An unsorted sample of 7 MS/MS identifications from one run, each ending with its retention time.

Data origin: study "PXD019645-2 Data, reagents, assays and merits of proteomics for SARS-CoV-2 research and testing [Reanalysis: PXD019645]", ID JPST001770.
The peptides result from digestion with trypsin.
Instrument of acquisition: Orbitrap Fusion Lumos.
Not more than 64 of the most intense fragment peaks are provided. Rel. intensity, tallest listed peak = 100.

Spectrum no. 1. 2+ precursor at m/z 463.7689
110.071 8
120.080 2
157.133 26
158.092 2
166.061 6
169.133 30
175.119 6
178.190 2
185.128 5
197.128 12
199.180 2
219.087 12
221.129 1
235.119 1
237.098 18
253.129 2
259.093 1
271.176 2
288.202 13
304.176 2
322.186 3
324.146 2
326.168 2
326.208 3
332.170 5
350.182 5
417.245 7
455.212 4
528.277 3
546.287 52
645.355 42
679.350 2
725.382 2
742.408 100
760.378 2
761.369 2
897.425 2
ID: ALPVEELR - 0.99
Marked peaks: 175.12 y1, 288.20 y2, 417.25 y3, 546.29 y4, 645.36 y5, 742.41 y6, 185.13 b2, 158.09 y1-NH3, 271.18 y2-NH3, 528.28 y4-H2O, 725.38 y6-NH3, 157.13 a2, 169.13 internal PV-CO, 197.13 internal PV, 259.09 internal EE, 326.17 internal PVE, 455.21 internal PVEE
Elution time: 9.2 minutes

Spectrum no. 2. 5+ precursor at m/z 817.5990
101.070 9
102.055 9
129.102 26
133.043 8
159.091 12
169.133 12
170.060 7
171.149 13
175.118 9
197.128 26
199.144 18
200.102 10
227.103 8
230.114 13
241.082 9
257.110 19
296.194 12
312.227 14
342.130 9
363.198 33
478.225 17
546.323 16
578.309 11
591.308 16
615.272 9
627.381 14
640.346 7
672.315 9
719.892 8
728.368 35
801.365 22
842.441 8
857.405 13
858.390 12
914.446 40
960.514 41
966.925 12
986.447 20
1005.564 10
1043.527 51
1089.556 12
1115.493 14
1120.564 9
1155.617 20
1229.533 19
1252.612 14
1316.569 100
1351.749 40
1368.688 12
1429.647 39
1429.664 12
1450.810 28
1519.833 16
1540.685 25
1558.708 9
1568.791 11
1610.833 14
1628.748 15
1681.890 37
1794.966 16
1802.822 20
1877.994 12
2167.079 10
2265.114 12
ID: KADVEEEIKIPVVC(+57.02)ALTQEESSAQLSNEEEHLDSTR - 0.99
Marked peaks: 175.12 y1, 363.20 y3, 478.23 y4, 591.31 y5, 728.37 y6, 857.41 y7, 986.45 y8, 1115.49 y9, 1229.53 y10, 615.27 y10++, 1316.57 y11, 1429.65 y12, 1628.75 y14, 858.39 y15++, 1802.82 y16, 672.32 b6, 801.37 b7, 914.45 b8, 1155.62 b10, 578.31 b10++, 1351.75 b12, 1450.81 b13, 1610.83 b14, 1681.89 b15, 1794.97 b16, 1540.69 y13-NH3, 1877.99 b17-H2O, 2265.11 b20-NH3, 169.13 internal PV-CO, 171.15 internal VV-CO, 197.13 internal PV, 199.14 internal VV, 200.10 internal AQ, 230.11 internal TQ, 296.19 internal PVV, 640.35 internal PVVC(+57.02)AL, 101.07 imm. Q, 102.06 imm. E, 133.04 imm. C(cam)
Elution time: 13.1 minutes

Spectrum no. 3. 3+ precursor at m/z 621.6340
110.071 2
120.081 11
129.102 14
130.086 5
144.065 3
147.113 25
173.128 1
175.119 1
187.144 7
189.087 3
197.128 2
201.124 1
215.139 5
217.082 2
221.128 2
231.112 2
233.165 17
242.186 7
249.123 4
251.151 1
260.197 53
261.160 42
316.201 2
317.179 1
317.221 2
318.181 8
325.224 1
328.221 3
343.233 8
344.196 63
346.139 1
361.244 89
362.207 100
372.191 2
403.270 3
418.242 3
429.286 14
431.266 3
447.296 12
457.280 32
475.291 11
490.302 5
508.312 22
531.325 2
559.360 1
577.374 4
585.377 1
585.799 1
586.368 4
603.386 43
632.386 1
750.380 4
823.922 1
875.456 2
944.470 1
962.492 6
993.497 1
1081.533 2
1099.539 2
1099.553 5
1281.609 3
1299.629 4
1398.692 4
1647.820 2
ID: DTFTVEAHSNETIGSVR - 0.99
Marked peaks: 175.12 y1, 418.24 y4, 531.33 y5, 875.46 y8, 962.49 y9, 1099.55 y10, 585.80 y11++, 1299.63 y12, 1398.69 y13, 750.38 y14++, 823.92 y15++, 217.08 b2, 344.20 y3-NH3, 944.47 y9-H2O, 1081.53 y10-H2O, 1281.61 y12-H2O, 346.14 b3-H2O, 189.09 a2, 110.07 imm. H, 120.08 imm. F
Elution time: 8.7 minutes

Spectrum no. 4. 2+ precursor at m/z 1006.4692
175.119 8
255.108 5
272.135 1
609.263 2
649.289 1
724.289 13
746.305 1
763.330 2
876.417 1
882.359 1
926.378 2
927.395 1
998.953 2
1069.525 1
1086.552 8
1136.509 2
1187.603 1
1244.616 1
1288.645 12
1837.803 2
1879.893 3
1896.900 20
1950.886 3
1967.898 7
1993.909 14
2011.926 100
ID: DRYSSDTTPLLNGSSQDR - 0.99
Marked peaks: 175.12 y1, 649.29 y6, 763.33 y7, 876.42 y8, 1086.55 y10, 1187.60 y11, 1288.65 y12, 1896.90 y17, 272.14 b2, 609.26 b5, 724.29 b6, 926.38 b8, 1136.51 b10, 1837.80 b17, 746.31 y7-NH3, 1069.53 y10-NH3, 255.11 b2-NH3, 2011.93 parent
Elution time: 7.8 minutes

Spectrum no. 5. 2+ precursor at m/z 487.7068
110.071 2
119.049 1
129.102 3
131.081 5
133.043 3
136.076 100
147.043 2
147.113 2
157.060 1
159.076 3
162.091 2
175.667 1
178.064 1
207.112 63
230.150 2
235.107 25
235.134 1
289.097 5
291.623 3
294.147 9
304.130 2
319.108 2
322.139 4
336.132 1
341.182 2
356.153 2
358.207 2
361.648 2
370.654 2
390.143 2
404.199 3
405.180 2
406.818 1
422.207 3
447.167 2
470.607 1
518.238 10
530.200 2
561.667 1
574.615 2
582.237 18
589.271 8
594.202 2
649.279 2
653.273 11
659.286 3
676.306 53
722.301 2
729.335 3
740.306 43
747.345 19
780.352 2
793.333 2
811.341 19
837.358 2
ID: YASAC(+57.02)QM(+15.99)K - 0.99
Marked peaks: 147.11 y1, 294.15 y2, 422.21 y3, 582.24 y4, 291.62 y4++, 653.27 y5, 740.31 y6, 370.65 y6++, 811.34 y7, 235.11 b2, 322.14 b3, 129.10 y1-H2O, 230.15 y2-CH4SO, 358.21 y3-CH4SO, 405.18 y3-NH3, 518.24 y4-CH4SO, 589.27 y5-CH4SO, 676.31 y6-CH4SO, 722.30 y6-H2O, 361.65 y6-H2O++, 747.35 y7-CH4SO, 793.33 y7-H2O, 304.13 b3-H2O, 207.11 a2, 131.08 internal AS-CO, 159.08 internal AS, 289.10 internal C(+57.02)Q, 319.11 internal SAC(+57.02), 390.14 internal ASAC(+57.02), 447.17 internal SAC(+57.02)Q, 133.04 imm. C(cam), 136.08 imm. Y
Elution time: 2.3 minutes

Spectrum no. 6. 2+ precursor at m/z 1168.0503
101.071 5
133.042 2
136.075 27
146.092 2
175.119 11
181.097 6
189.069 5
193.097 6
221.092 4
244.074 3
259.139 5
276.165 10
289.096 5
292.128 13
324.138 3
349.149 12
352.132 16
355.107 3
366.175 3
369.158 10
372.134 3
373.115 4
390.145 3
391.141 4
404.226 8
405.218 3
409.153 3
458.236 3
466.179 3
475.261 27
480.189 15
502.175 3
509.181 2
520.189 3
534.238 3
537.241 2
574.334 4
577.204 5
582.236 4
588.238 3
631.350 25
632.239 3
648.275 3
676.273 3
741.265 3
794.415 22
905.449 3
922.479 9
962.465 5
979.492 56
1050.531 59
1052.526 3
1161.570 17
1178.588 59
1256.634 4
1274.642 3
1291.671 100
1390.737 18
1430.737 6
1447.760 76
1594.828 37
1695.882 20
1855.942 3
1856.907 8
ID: MGYQC(+57.02)TFGVLQAGQYGVAQTR - 0.99
Marked peaks: 175.12 y1, 276.17 y2, 404.23 y3, 475.26 y4, 574.33 y5, 631.35 y6, 794.42 y7, 922.48 y8, 979.49 y9, 1050.53 y10, 1178.59 y11, 1291.67 y12, 1390.74 y13, 1447.76 y14, 1594.83 y15, 1695.88 y16, 189.07 b2, 352.13 b3, 480.19 b4, 741.27 b6, 259.14 y2-NH3, 458.24 y4-NH3, 905.45 y8-NH3, 962.47 y9-NH3, 1161.57 y11-NH3, 1274.64 y12-NH3, 1430.74 y14-NH3, 324.14 a3, 193.10 internal GY-CO, 221.09 internal GY, 289.10 internal QC(+57.02), 292.13 internal YQ, 349.15 internal GYQ, 372.13 internal QC(+57.02)T-H2O, 390.15 internal QC(+57.02)T, 391.14 internal C(+57.02)TF-H2O, 409.15 internal C(+57.02)TF, 509.18 internal GYQC(+57.02), 101.07 imm. Q, 133.04 imm. C(cam), 136.08 imm. Y
Elution time: 13.0 minutes

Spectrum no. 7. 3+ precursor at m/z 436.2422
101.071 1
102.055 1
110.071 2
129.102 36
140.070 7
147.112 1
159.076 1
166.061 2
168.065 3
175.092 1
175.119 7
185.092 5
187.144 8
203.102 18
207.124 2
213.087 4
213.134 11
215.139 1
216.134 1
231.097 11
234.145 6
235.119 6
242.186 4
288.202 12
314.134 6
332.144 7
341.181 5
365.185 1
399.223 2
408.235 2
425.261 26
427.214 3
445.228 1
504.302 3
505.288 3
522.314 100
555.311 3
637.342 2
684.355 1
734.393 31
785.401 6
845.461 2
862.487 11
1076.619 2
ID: TETLKPDPHLR - 0.99
Marked peaks: 175.12 y1, 288.20 y2, 425.26 y3, 213.13 y3++, 522.31 y4, 637.34 y5, 734.39 y6, 862.49 y7, 1076.62 y9, 231.10 b2, 332.14 b3, 445.23 b4, 785.40 b7, 408.24 y3-NH3, 504.30 y4-H2O, 505.29 y4-NH3, 845.46 y7-NH3, 213.09 b2-H2O, 314.13 b3-H2O, 427.21 b4-H2O, 555.31 b5-H2O, 203.10 a2, 187.14 internal TL-CO, 207.12 internal PH-CO, 215.14 internal TL, 235.12 internal PH, 242.19 internal LK, 341.18 internal KPD, 102.06 imm. E, 110.07 imm. H
Elution time: 5.4 minutes